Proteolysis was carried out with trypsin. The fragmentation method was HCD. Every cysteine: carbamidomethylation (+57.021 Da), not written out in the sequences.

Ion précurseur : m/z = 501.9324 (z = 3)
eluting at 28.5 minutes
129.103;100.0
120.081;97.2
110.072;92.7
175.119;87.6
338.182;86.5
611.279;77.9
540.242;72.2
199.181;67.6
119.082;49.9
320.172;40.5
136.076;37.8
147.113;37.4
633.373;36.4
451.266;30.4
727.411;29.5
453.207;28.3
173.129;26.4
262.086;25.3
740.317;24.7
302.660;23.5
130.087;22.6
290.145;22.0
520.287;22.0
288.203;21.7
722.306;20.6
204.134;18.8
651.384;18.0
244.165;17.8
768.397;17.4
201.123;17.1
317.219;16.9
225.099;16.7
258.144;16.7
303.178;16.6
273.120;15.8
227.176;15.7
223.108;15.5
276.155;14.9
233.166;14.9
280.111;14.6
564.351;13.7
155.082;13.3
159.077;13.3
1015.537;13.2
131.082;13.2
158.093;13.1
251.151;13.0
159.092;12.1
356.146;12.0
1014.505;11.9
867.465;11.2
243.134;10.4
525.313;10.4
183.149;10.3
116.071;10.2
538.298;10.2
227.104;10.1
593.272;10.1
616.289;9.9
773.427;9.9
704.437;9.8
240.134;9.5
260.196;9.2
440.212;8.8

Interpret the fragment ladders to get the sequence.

From precursor m/z 501.9324 and charge 3+, the neutral mass comes to 1502.775 Da.

Reading from the C-terminal end, the y series starts at water plus a proton (19.018):
y1 175.119: +156.101 = R
y2 290.145: +115.026 = D
y3 453.207: +163.062 = Y
y4 540.242: +87.035 = S
y5 611.279: +71.037 = A
y6 740.317: +129.038 = E
Step from the final y ion to the whole peptide (MH+): 763.47 = residues left unassigned

From the N-terminus, the b series, with one proton (1.007) as its origin:
b2 201.123: +200.116 = a gap that fits L/I + S, or T + V (order open)
b3 338.182: +137.059 = H
b4 451.266: +113.084 = L/I
b5 564.351: +113.085 = L/I
b6 651.384: +87.033 = S

b 651.384 plus y 740.317 differs from the neutral mass plus two protons by 113.09 = L/I

Together the steps give [gap 200.116]HLLSLEASYDR, with each open stretch written as its mass. Read L as L or I.

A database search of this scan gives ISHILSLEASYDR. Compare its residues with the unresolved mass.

IS accounts for the 200.116 gap (calc. 200.116).
The whole peptide comes to 1502.773 Da, against 1502.775 measured.

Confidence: near certain
Peak assignments: 110.072 imm. H; 131.082 int. AS-CO; 136.076 imm. Y; 158.093 y1-NH3; 159.077 int. AS; 173.129 a2; 175.119 y1; 199.181 int. IL-CO; 201.123 b2; 225.099 int. SH; 227.104 y3++; 227.176 int. IL; 243.134 int. LE; 251.151 int. HI; 273.120 y2-NH3; 290.145 y2; 320.172 b3-H2O; 338.182 b3; 451.266 b4; 453.207 y3; 540.242 y4; 564.351 b5; 593.272 y5-H2O; 611.279 y5; 633.373 b6-H2O; 651.384 b6; 722.306 y6-H2O; 740.317 y6